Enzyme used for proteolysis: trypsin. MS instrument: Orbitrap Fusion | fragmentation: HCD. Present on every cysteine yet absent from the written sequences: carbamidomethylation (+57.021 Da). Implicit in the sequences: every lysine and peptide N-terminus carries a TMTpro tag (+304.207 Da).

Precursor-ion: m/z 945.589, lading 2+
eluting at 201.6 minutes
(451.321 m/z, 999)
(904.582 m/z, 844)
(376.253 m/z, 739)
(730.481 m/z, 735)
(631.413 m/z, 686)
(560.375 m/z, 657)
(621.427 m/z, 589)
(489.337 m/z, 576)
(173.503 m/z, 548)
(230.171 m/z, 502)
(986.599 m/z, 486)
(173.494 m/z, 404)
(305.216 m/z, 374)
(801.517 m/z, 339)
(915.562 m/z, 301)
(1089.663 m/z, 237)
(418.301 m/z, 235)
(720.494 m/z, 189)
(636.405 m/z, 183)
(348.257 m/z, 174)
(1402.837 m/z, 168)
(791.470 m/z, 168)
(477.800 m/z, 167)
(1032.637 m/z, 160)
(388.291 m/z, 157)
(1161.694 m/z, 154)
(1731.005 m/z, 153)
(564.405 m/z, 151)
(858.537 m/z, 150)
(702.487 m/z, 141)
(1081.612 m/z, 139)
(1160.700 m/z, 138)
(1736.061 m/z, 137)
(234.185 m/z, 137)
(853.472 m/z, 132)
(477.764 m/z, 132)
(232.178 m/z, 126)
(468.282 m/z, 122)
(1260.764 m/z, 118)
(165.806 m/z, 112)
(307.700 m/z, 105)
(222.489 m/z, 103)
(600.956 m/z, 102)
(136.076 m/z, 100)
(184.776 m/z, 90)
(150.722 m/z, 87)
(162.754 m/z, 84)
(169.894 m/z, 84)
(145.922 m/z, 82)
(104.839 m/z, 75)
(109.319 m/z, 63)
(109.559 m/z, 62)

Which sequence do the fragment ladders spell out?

Precursor m/z = 945.589, charge = 2+, neutral mass = 1889.163 Da.

The y series goes from the C-terminus, and its starting value is water plus a proton (19.018):
y1 451.321: +432.303 = K(+304.21)
y2 564.405: +113.084 = L/I
y3 621.427: +57.022 = G
y4 720.494: +99.067 = V
y6 904.582: +184.088 = possibly P + S
y(n) 1032.637: +128.055 = possibly Q, or A + G
y(n) 1089.663: +57.026 = G
y(n) 1160.700: +71.037 = A
From the last y ion up to MH+: 729.47 = a gap (residues unknown)

From a start of one proton (1.007), the b ions read from the N-terminal end:
b1 376.253: +375.246 = A with the terminal +304.21
b2 489.337: +113.084 = L/I
b3 560.375: +71.038 = A
b4 631.413: +71.038 = A
b5 730.481: +99.068 = V
b6 801.517: +71.036 = A
b7 858.537: +57.020 = G
b8 915.562: +57.025 = G
b9 986.599: +71.037 = A

Putting the steps together: ALAAVAGGA<184.088>VGLK. This is not a full sequence. L is written for L/I.

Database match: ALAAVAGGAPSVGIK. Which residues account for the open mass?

184.088 Da is PS, whose residues add up to 184.085.
Peptide mass: 1889.160 Da (calculated).

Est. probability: 0.99
Identified fragments: 305.216 [whole tag], 348.257 [a1+], 376.253 [b1+], 451.321 [y1+], 489.337 [b2+], 560.375 [b3+], 564.405 [y2+], 621.427 [y3+], 631.413 [b4+], 702.487 [y4-H2O+], 720.494 [y4+], 730.481 [b5+], 801.517 [b6+], 858.537 [b7+], 904.582 [y6+], 915.562 [b8+], 986.599 [b9+], 1032.637 [y8+], 1089.663 [y9+], 1160.700 [y10+], 1161.694 [y10+ isotope]